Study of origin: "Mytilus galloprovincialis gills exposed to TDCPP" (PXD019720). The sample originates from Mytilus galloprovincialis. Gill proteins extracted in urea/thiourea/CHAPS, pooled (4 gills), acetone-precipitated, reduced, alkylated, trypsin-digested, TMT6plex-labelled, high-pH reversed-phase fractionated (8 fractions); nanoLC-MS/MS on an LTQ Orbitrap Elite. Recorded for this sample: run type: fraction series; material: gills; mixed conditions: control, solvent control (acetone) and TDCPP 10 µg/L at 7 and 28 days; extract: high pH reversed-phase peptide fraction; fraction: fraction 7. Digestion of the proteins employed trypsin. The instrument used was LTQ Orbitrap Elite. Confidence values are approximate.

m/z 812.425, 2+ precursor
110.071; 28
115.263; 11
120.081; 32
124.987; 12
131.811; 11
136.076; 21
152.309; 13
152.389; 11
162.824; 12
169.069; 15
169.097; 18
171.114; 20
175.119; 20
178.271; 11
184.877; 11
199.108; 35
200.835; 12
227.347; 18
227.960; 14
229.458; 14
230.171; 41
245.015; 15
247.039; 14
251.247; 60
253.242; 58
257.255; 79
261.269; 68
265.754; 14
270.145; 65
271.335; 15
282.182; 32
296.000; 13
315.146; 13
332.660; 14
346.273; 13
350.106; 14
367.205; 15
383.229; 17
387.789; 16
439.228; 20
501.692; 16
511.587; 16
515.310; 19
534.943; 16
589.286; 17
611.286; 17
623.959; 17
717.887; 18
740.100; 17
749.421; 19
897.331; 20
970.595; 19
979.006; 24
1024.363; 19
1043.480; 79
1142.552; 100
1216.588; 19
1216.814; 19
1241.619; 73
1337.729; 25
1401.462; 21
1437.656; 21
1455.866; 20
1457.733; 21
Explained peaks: 175.119 -> y1 +R, 439.228 -> y3 +TY, 1043.480 -> y9, 1142.552 -> y10 +V, 1241.619 -> y11 +V, 199.108 -> b2 +TP, 270.145 -> b3 +A, 383.229 -> b4 +L, 171.114 -> a2, 282.182 -> int(PAL), 136.076 -> imm. Y
Proposed sequence: TPALVVGMTSLDTYR [0.99]
PTMs: none
Chemical formula: C71H118N18O23S
Monoisotopic mass: 1622.8338 Da
Intensity explained: 30%
Bond coverage: 7 of 14
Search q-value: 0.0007
Precursor neutral mass: 1622.835 Da
Order taken from the database: T1-P2, G7-D12, T13-Y14